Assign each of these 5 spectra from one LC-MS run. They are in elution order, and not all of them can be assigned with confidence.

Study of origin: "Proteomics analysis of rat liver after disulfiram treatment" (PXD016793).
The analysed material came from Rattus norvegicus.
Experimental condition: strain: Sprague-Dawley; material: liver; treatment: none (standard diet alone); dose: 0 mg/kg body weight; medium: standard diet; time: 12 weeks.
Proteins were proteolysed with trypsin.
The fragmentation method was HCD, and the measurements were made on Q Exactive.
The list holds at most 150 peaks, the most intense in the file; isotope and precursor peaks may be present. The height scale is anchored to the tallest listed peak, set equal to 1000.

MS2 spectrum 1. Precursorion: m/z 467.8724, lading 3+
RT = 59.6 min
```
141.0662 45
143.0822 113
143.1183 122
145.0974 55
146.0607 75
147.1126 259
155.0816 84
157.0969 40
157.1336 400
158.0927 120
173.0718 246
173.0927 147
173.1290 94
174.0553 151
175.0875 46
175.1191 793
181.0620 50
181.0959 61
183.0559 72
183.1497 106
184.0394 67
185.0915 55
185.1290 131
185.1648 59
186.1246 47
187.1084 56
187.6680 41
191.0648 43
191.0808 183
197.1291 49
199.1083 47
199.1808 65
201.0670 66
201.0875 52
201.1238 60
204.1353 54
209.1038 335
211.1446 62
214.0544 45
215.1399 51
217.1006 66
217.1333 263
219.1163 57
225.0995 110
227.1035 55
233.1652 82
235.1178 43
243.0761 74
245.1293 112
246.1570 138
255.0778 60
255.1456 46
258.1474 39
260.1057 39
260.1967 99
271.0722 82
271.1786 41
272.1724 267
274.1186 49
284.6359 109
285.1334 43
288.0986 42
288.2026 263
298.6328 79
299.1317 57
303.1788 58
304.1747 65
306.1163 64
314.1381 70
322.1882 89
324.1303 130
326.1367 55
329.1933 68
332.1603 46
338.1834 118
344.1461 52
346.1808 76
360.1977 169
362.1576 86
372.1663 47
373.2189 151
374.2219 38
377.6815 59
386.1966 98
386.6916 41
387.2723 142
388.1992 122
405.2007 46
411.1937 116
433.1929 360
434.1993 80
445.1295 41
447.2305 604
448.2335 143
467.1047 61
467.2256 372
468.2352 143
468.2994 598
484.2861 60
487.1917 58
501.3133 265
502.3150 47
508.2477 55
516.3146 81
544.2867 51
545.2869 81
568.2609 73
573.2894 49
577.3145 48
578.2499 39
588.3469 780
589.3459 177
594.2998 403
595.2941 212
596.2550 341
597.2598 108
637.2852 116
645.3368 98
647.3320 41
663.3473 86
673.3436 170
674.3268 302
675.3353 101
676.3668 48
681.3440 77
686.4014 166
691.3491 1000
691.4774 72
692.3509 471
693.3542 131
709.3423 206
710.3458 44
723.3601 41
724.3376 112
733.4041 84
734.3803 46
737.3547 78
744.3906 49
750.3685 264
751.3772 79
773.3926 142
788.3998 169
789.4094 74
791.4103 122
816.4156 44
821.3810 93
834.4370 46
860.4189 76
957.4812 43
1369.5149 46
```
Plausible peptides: {"M[+15.9949]C[+57.0215]HPSVD[-18.0106]GFTPR": "30%"}
Ion assignments:
175.1191: y1
272.1724: y2
373.2189: y3
577.3145: y5
674.3268: y6
773.3926: y7
860.4189: y8
957.4812: y9
445.1295: b3
158.0927: y1-NH3
255.1456: y2-NH3
374.2219: y3 isotope
675.3353: y6 isotope

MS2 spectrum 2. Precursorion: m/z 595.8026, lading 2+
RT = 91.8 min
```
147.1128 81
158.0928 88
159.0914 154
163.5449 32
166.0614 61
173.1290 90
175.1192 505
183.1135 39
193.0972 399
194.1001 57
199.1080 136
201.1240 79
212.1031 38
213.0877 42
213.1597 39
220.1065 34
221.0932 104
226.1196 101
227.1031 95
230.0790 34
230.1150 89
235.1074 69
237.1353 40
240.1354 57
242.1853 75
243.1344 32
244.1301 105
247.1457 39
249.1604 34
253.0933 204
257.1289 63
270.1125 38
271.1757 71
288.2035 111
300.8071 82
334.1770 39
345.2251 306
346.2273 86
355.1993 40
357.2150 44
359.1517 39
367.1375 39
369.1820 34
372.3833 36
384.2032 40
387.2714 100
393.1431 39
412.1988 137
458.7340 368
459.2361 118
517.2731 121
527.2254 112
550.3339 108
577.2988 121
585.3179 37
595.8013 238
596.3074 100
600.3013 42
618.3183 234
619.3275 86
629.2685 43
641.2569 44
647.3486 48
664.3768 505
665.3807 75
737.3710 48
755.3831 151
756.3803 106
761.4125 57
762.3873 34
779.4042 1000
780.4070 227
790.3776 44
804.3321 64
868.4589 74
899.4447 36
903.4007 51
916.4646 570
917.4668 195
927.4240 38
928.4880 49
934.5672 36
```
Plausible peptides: {"[+27.9949]-FVHDNYVIR": "85%"}
PTMs: formylation on the N-terminus; Calculated mass: 1189.5880 Da
Ion assignments:
175.1192: y1
288.2035: y2
387.2714: y3
550.3339: y4
664.3768: y5
779.4042: y6
916.4646: y7
458.7340: y7^2
412.1988: b3
527.2254: b4
804.3321: b6
903.4007: b7
158.0928: y1-NH3
271.1757: y2-NH3
647.3486: y5-NH3
899.4447: y7-NH3
257.1289: b2-H2O
247.1457: a2
384.2032: a3
595.8013: prec^2
213.1597: internal VI
230.0790: internal DN
237.1353: internal VH
253.0933: internal HD
367.1375: internal HDN
393.1431: internal DNY
459.2361: y7^2 isotope
596.3074: prec^2 isotope
665.3807: y5 isotope
780.4070: y6 isotope
917.4668: y7 isotope

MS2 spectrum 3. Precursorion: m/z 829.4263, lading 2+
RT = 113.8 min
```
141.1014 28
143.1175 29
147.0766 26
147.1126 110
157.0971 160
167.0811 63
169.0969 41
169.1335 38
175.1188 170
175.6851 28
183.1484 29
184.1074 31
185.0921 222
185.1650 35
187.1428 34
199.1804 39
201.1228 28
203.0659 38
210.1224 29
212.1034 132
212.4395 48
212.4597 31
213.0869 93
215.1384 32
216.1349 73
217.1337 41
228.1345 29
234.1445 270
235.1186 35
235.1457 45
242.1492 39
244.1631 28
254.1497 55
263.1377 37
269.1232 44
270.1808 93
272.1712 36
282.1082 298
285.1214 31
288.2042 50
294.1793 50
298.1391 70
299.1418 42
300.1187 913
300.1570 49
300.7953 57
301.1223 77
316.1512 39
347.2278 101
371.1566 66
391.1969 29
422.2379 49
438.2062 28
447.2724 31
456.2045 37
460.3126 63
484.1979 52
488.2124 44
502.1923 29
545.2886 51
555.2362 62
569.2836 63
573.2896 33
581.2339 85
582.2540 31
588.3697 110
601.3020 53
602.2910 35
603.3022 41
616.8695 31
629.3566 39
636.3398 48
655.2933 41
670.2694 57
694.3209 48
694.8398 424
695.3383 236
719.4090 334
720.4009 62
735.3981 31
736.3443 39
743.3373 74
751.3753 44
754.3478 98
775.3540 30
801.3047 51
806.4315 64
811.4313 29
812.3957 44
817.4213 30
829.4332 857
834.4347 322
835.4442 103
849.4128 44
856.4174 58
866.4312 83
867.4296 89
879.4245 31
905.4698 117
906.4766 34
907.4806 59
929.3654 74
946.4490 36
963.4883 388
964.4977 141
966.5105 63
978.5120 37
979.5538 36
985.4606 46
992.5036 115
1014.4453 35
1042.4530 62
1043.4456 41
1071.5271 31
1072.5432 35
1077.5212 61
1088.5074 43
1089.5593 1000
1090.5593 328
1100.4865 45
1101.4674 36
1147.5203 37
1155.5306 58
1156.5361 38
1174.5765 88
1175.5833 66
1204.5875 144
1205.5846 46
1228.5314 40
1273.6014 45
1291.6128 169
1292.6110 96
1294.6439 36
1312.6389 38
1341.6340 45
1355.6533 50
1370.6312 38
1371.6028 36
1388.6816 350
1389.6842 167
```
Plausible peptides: {"VGIPSDPSAN[+0.9840]MGALISK": "99%"}
PTMs: deamidation on N10; Calculated mass: 1656.8393 Da
Ion assignments:
147.1126: y1
234.1445: y2
347.2278: y3
460.3126: y4
588.3697: y6
719.4090: y7
834.4347: y8
905.4698: y9
992.5036: y10
1089.5593: y11
545.2886: y11^2
1204.5875: y12
1291.6128: y13
1388.6816: y14
694.8398: y14^2
751.3753: y15^2
157.0971: b2
270.1808: b3
216.1349: y2-H2O
1072.5432: y11-NH3
1273.6014: y13-H2O
167.0811: internal PS-H2O
185.0921: internal PS
201.1228: internal IS
203.0659: internal SD
213.0869: internal DP
242.1492: internal GAL
282.1082: internal PSD-H2O
300.1187: internal PSD
371.1566: internal DPSA
502.1923: internal PSAN[+0.9840]M
555.2362: internal PSDPSA
235.1457: y2 isotope
301.1223: internal PSD isotope
695.3383: y14^2 isotope
835.4442: y8 isotope
906.4766: y9 isotope
1090.5593: y11 isotope
1205.5846: y12 isotope
1292.6110: y13 isotope
1389.6842: y14 isotope

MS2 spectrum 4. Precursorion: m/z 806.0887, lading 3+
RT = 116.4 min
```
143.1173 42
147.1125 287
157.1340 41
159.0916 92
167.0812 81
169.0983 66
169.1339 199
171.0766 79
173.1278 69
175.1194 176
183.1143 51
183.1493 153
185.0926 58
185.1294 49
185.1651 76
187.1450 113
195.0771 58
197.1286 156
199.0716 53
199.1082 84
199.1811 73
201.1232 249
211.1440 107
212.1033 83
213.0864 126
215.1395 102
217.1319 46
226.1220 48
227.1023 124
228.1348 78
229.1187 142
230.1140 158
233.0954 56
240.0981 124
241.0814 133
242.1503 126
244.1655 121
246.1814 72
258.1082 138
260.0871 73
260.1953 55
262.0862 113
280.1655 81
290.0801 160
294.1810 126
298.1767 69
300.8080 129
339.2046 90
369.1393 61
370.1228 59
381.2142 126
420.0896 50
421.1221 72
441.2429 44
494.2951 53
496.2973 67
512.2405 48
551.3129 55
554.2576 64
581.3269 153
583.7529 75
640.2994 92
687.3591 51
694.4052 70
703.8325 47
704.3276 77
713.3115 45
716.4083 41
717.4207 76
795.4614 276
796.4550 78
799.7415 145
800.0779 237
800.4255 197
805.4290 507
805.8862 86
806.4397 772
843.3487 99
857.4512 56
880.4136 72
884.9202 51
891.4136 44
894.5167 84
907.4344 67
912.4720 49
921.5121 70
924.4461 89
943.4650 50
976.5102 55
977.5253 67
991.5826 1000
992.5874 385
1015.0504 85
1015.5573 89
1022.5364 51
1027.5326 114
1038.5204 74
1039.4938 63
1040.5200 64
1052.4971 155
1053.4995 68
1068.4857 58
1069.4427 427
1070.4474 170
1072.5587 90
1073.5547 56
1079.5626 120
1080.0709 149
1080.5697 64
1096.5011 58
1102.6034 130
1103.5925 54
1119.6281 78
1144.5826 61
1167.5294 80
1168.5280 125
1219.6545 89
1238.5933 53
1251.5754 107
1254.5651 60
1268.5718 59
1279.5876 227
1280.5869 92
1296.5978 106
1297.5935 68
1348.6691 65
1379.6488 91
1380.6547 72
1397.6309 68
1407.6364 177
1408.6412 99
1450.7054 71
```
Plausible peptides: {"QEESTERPEPIQPVTLSLSFK with an M+1 precursor": "99%"}
PTMs: none; Calculated mass: 2414.2329 Da
Ion assignments:
147.1125: y1
294.1810: y2
381.2142: y3
494.2951: y4
581.3269: y5
694.4052: y6
795.4614: y7
894.5167: y8
991.5826: y9
496.2973: y9^2
1119.6281: y10
1015.0504: y18^2
1079.5626: y19^2
258.1082: b2
1296.5978: b11
1102.6034: y10-NH3
551.3129: y10-H2O^2
240.0981: b2-H2O
241.0814: b2-NH3
369.1393: b3-H2O
370.1228: b3-NH3
843.3487: b7-NH3
1069.4427: b9-NH3
583.7529: b10-NH3^2
1279.5876: b11-NH3
640.2994: b11-NH3^2
1407.6364: b12-NH3
703.8325: b12-H2O^2
704.3276: b12-NH3^2
230.1140: a2
799.7415: prec-H2O^3
800.0779: prec-NH3^3
169.1339: internal PV-CO
173.1278: internal VT-CO
183.1143: internal VT-H2O
183.1493: internal PI-CO
187.1450: internal TL-CO
197.1286: internal PV
199.1082: internal PE-CO
201.1232: internal VT
211.1440: internal PI
215.1395: internal TL
227.1023: internal PE
242.1503: internal IQ
280.1655: internal PVT-H2O
298.1767: internal PVT
339.2046: internal PIQ
992.5874: y9 isotope
1015.5573: y18^2 isotope
1070.4474: b9-NH3 isotope
1080.0709: y19^2 isotope
1080.5697: y19^2 2nd isotope
1280.5869: b11-NH3 isotope
1297.5935: b11 isotope
1408.6412: b12-NH3 isotope

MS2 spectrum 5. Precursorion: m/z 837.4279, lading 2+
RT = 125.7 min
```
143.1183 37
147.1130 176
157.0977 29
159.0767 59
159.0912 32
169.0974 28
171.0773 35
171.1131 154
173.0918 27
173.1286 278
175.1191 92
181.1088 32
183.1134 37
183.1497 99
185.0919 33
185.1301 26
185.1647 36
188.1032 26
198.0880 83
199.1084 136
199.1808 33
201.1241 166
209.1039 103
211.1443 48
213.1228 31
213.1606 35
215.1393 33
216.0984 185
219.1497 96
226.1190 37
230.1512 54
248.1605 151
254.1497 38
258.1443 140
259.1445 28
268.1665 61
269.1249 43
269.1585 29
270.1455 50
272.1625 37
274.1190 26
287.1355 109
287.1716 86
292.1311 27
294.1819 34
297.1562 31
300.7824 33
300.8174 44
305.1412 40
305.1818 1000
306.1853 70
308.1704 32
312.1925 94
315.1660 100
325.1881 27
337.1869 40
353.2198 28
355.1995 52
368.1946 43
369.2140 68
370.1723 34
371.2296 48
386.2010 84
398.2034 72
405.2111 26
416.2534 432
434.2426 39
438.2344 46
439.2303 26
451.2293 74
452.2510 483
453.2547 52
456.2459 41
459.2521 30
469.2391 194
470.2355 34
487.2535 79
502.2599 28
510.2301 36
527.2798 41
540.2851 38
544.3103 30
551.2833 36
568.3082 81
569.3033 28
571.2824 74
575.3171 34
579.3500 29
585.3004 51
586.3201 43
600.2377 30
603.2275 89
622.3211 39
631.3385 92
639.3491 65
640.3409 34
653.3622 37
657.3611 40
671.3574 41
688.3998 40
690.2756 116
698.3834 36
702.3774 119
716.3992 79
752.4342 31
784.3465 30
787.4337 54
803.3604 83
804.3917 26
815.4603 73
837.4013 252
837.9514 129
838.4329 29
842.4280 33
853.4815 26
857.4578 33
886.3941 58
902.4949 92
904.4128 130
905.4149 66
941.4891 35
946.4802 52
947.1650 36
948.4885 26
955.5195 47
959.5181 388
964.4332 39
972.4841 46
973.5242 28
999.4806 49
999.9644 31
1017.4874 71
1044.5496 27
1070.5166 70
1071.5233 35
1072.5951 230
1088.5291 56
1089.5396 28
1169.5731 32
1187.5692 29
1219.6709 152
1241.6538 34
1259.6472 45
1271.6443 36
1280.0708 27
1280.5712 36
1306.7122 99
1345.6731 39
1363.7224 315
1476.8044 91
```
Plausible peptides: {"TVNTAVALTLSC[+47.9847]FGTK": "90%"}
PTMs: trioxidation on C12; Calculated mass: 1672.8342 Da
Ion assignments:
147.1130: y1
248.1605: y2
305.1818: y3
452.2510: y4
690.2756: y6
803.3604: y7
904.4128: y8
1017.4874: y9
1088.5291: y10
201.1241: b2
315.1660: b3
487.2535: b5
586.3201: b6
657.3611: b7
230.1512: y2-H2O
434.2426: y4-H2O
886.3941: y8-H2O
999.4806: y9-H2O
1070.5166: y10-H2O
585.3004: y11-H2O^2
183.1134: b2-H2O
297.1562: b3-H2O
398.2034: b4-H2O
469.2391: b5-H2O
568.3082: b6-H2O
639.3491: b7-H2O
752.4342: b8-H2O
853.4815: b9-H2O
173.1286: a2
287.1716: a3
143.1183: internal AV-CO
159.0767: internal GT
171.1131: internal AV
173.0918: internal TA
185.1301: internal AL
188.1032: internal NT-CO
198.0880: internal NT-H2O
215.1393: internal LT
216.0984: internal NT
254.1497: internal TAV-H2O
269.1249: internal NTA-H2O
272.1625: internal TAV
287.1355: internal NTA
386.2010: internal VNTA
306.1853: y3 isotope
453.2547: y4 isotope
905.4149: y8 isotope
1071.5233: y10-H2O isotope
1089.5396: y10 isotope